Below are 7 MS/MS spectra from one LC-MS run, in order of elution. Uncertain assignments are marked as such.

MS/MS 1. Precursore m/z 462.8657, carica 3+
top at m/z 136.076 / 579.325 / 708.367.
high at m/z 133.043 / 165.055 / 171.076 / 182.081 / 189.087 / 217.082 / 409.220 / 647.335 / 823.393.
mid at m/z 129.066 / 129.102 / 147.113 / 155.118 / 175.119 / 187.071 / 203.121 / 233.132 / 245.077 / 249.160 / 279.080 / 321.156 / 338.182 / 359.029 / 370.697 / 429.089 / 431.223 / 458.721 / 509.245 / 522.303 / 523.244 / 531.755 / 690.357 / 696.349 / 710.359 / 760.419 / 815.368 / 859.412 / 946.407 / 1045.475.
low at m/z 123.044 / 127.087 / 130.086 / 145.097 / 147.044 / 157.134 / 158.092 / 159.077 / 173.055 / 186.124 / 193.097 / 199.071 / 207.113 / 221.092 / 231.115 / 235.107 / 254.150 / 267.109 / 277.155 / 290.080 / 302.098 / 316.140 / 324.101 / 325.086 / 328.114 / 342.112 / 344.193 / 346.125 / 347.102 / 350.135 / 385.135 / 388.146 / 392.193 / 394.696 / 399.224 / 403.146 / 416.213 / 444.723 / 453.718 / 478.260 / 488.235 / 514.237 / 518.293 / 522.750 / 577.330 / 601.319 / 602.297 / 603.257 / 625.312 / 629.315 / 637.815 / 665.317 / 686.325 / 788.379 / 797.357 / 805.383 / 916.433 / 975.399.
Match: VMKHEAYGEC(cam)Y
Confidence: 0.95
Alternatives: none
Elemental formula: C60H87N15O19S2 | Bond coverage: 7 of 10 | Peptide ends: one end was not made by the enzyme | Order not fixed by the main ion series: V1-M2, K3-E5
Fragment matches:
C(cam) immonium: 133.043
Y immonium: 136.076
y1: 182.081
a2: 203.121
b2: 231.115
y2-18: 324.101
y2: 342.112
internal GEC(cam): 347.102
internal YGE: 350.135
b8^2: 458.721
b4-18: 478.260
b9-18^2: 514.237
b9^2: 523.244
b10^2: 603.257
b5: 625.312
b6: 696.349
b7: 859.412
b8: 916.433
b9: 1045.475

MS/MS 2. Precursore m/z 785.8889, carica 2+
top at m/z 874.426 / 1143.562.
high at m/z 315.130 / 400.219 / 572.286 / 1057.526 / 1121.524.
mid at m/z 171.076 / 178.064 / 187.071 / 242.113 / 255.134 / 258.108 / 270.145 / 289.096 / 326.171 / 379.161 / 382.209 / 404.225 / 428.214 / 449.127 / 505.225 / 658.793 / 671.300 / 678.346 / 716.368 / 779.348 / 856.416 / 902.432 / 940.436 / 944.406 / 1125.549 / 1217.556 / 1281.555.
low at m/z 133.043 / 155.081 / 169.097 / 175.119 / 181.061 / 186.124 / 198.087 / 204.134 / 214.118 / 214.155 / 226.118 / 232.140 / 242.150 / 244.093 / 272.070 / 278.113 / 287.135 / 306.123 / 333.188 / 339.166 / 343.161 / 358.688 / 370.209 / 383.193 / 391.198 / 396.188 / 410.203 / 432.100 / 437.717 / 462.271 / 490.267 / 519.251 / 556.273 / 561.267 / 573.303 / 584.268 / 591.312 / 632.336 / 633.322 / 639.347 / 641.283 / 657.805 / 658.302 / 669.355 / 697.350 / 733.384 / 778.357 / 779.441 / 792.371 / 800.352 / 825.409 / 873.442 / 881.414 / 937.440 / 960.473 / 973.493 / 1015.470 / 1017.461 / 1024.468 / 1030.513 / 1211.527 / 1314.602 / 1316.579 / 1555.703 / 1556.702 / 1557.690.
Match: GEAGIP(ox)GVP(ox)GAKGEDGK
Confidence: 0.75
Alternatives: none
Fragment matches:
y2-18: 186.124
b2: 187.071
y2: 204.134
internal P(ox)GA: 242.113
internal AGI: 242.150
b3: 258.108
internal P(ox)GV: 270.145
a4: 287.135
b4: 315.130
internal P(ox)GAK: 370.209
internal P(ox)GVP(ox): 383.193
a5: 400.219
b5-18: 410.203
b5: 428.214
y9^2: 437.717
y5: 505.225
internal P(ox)GAKGE: 556.273
y12^2: 572.286
y6: 633.322
a8: 669.355
b8: 697.350
y9-18: 856.416
y9: 874.426
y10: 973.493
y11: 1030.513
y12-18: 1125.549
y12: 1143.562

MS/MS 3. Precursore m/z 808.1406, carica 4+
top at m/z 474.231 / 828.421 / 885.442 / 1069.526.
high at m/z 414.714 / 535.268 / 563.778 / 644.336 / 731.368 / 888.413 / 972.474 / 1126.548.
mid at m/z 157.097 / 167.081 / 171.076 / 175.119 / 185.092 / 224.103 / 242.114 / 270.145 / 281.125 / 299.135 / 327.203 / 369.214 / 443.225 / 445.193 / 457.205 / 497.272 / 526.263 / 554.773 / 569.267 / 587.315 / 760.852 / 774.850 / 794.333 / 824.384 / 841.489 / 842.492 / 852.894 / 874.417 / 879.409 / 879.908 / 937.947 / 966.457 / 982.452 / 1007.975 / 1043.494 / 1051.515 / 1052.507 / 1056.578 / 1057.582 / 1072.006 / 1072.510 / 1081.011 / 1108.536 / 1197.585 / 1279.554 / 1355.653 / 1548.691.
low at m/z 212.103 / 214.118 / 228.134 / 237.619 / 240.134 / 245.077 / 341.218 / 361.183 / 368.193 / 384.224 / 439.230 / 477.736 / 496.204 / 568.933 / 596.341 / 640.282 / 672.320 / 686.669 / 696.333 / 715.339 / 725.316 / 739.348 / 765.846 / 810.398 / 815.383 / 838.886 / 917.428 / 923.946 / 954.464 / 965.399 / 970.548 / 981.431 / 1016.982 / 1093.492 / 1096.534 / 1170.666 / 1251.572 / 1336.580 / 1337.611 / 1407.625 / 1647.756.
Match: GPSGP(ox)P(ox)GPDGNKGEP(ox)GVVGAVGTAGPSGPSGLP(ox)GER
Confidence: 0.35
Alternatives: GPSGPP(ox)GP(ox)DGNKGEP(ox)GVVGAVGTAGPSGPSGLP(ox)GER [0.35]
The peaks do not settle the modification site.
Fragment matches under the best match:
internal GV: 157.097
internal PS-18: 167.081
internal GP(ox): 171.076
y1: 175.119
internal PS: 185.092
a3: 214.118
b3-18: 224.103
internal VGA: 228.134
y4^2: 237.619
b3: 242.114
internal P(ox)GV: 270.145
b4-18: 281.125
b4: 299.135
internal VVGA: 327.203
y3: 361.183
internal P(ox)GVV: 369.214
y8^2: 414.714
y9^2: 443.225
y4-17: 457.205
y4: 474.231
y10-18^2: 477.736
internal P(ox)P(ox)GPD: 496.204
internal P(ox)GVVGA: 497.272
y11-18^2: 526.263
y11^2: 535.268
y12-18^2: 554.773
y12^2: 563.778
internal PDGNKG: 569.267
y5: 587.315
b14^2: 640.282
y6: 644.336
b16^2: 725.316
y7: 731.368
b17-18^2: 765.846
b17^2: 774.850
b9: 794.333
b18-18^2: 815.383
b18^2: 824.384
y8: 828.421
b19^2: 852.894
b20-18^2: 879.409
b20-17^2: 879.908
y9: 885.442
b20^2: 888.413
b21^2: 937.947
y10-18: 954.464
b11: 965.399
b22^2: 966.457
y10: 972.474
b23-18^2: 1007.975
b23^2: 1016.982
b24-18^2: 1043.494
y11-18: 1051.515
b24^2: 1052.507
y11: 1069.526
b25-18^2: 1072.006
b25-18^2 13C: 1072.510
b25^2: 1081.011
b12: 1093.492
y12-18: 1108.536
y12: 1126.548
y13: 1197.585
b14: 1279.554
y15: 1355.653
b17: 1548.691
b18: 1647.756

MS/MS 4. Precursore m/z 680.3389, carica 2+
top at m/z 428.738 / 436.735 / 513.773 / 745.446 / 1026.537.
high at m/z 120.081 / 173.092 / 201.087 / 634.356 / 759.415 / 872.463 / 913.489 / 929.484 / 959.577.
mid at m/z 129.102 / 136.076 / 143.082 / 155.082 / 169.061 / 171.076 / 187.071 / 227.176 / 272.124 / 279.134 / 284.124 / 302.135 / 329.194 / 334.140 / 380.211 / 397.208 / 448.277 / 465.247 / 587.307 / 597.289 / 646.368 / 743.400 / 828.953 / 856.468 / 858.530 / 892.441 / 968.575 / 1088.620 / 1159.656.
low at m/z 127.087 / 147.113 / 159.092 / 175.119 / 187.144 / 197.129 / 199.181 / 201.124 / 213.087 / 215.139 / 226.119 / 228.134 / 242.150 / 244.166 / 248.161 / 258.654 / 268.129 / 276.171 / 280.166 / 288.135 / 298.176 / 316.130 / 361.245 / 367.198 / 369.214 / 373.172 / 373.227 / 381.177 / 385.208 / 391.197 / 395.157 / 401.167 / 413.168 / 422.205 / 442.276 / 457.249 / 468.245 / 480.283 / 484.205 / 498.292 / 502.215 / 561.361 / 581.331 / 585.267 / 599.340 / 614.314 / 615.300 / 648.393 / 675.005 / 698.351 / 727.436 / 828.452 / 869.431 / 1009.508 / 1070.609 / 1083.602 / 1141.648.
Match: EGFP(ox)GPP(ox)GFIGPR
Confidence: 0.65
Alternatives: EGFPGP(ox)P(ox)GFIGPR [0.10]
The peaks do not settle the modification site.
Fragment matches under the best match:
F immonium: 120.081
internal GP-28: 127.087
internal P(ox)G-28: 143.082
internal GP: 155.082
b2-18: 169.061
internal P(ox)G: 171.076
y1: 175.119
b2: 187.071
internal P(ox)GP: 268.129
b3-18: 316.130
y3: 329.194
b3: 334.140
y7^2: 380.211
internal P(ox)GPP(ox): 381.177
y8^2: 428.738
y4: 442.276
y9^2: 457.249
y10^2: 513.773
internal P(ox)GPP(ox)GF: 585.267
y11^2: 587.307
y6: 646.368
y7: 759.415
y8: 856.468
y9: 913.489
y10-17: 1009.508
y10: 1026.537

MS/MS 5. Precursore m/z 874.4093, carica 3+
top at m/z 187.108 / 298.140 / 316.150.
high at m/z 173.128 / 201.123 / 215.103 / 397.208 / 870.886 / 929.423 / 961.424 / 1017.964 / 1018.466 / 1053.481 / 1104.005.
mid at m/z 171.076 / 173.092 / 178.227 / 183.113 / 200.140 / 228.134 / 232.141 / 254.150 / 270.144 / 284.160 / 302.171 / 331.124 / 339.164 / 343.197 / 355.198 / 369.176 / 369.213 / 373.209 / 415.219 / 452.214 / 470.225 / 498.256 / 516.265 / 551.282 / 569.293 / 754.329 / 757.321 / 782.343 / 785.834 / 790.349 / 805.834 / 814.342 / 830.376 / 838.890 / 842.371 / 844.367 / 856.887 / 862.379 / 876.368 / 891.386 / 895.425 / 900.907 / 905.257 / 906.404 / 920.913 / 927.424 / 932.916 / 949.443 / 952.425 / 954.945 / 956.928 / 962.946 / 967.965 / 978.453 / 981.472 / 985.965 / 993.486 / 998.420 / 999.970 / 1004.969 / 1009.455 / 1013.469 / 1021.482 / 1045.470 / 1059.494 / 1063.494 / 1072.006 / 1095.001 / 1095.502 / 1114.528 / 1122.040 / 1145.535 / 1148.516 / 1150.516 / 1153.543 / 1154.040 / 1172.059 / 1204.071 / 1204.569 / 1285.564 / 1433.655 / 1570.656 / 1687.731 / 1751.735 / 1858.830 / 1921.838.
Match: DVTVTAIGIGDM(ox)FHEKHESENLY
Confidence: 0.98
Alternatives: none
Elemental formula: C114H173N29O40S | Bond coverage: 13 of 22 | Peptide ends: one end was not made by the enzyme | Order not fixed by the main ion series: D1-V2, G10-D11, M12-F13, E15-K16, E18-Y23
Fragment matches:
internal TA: 173.092
internal VT-28: 173.128
internal VT-18: 183.113
a2: 187.108
internal NL-28: 200.140
internal VT: 201.123
b2: 215.103
internal NL: 228.134
internal TVT-18: 284.160
b3-18: 298.140
internal TVT: 302.171
b3: 316.150
internal SEN: 331.124
internal TAIG: 343.197
internal TVTA: 373.209
b4-18: 397.208
b4: 415.219
b5-18: 498.256
b5: 516.265
b6-18: 569.293
y6: 754.329
y12^2: 790.349
y14-64^2: 844.367
y14^2: 876.368
y7: 891.386
y15-64^2: 900.907
y16-64^2: 929.423
y15^2: 932.916
y16-18^2: 952.425
y16^2: 961.424
y17-64^2: 985.965
y17-17^2: 1009.455
y17^2: 1017.964
y17^2 13C: 1018.466
y18-64^2: 1021.482
y18^2: 1053.481
y19-64^2: 1072.006
y19-18^2: 1095.001
y19-17^2: 1095.502
y19^2: 1104.005
y9: 1148.516
y20^2: 1153.543
y20^2 13C: 1154.040
y21-64^2: 1172.059
y21^2: 1204.071
y21^2 13C: 1204.569
y10: 1285.564
y14-64: 1687.731
y14: 1751.735
y16: 1921.838

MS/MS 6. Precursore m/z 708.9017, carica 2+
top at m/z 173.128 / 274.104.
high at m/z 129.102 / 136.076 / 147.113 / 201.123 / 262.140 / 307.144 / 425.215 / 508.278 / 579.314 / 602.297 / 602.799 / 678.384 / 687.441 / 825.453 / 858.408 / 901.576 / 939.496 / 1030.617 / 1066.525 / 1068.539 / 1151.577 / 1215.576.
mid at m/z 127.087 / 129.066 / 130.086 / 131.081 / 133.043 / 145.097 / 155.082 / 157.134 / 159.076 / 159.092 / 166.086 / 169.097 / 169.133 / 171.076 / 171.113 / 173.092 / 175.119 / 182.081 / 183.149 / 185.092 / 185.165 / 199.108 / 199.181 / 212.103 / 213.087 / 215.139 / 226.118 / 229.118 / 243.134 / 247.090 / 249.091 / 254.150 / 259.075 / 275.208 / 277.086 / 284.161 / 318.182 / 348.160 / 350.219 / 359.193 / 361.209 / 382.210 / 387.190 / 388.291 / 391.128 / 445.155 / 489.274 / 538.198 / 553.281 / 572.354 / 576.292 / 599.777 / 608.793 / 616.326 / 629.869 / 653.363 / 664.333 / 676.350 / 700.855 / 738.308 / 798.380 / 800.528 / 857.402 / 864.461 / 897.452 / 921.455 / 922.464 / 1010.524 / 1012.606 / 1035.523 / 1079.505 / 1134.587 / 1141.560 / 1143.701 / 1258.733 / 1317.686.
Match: SADIETIGEILKK
Confidence: 0.99
Alternatives: none
Elemental formula: C62H109N15O22 | Bond coverage: 9 of 12 | Peptide ends: one end was not made by the enzyme | Order not fixed by the main ion series: S1-A2, G8-I10
Fragment matches:
y1-18: 129.102
y1-17: 130.086
a2: 131.081
y1: 147.113
b2: 159.076
b3: 274.104
y2: 275.208
a4: 359.193
b4: 387.190
y3: 388.291
y10^2: 572.354
y11^2: 629.869
y6: 687.441
y7: 800.528
y8: 901.576
y9-18: 1012.606
y9: 1030.617
y10: 1143.701
y11: 1258.733

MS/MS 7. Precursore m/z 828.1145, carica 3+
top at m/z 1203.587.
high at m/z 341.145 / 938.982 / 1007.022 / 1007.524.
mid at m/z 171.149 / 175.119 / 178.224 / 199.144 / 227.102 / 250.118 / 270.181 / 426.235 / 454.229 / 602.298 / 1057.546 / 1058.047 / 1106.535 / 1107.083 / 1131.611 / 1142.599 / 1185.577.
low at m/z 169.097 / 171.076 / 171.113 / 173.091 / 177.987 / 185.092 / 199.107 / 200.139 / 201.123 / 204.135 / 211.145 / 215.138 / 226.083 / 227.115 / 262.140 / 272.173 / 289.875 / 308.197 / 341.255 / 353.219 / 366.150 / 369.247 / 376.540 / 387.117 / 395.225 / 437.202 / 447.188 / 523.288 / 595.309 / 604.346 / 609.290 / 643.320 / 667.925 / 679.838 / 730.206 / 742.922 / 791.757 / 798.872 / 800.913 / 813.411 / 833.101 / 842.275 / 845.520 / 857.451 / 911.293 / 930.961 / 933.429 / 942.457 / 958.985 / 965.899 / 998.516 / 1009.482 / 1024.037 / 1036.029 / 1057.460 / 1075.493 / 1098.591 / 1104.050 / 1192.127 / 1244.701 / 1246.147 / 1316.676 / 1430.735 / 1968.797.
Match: VVAVTPTTLELGW(diox)LRPQAEVDR
Confidence: 0.35
Alternatives: none
Fragment matches:
a2: 171.149
y1: 175.119
b2: 199.144
b3: 270.181
a4: 341.255
b4: 369.247
y11^2: 679.838
y13^2: 800.913
y14^2: 857.451
y17-17^2: 998.516
y17^2: 1007.022
y17^2 13C: 1007.524
y18^2: 1057.546
y18^2 13C: 1058.047
y19^2: 1107.083
y20^2: 1142.599
y21^2: 1192.127

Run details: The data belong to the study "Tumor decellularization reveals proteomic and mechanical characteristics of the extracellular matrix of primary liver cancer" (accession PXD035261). Species of origin: Homo sapiens. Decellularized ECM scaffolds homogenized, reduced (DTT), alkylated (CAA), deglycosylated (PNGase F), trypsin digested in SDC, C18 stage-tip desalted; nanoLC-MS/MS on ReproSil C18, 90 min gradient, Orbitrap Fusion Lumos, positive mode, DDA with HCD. enzyme=trypsin. The measurements used Orbitrap Fusion Lumos as the mass spectrometer and HCD for fragmentation.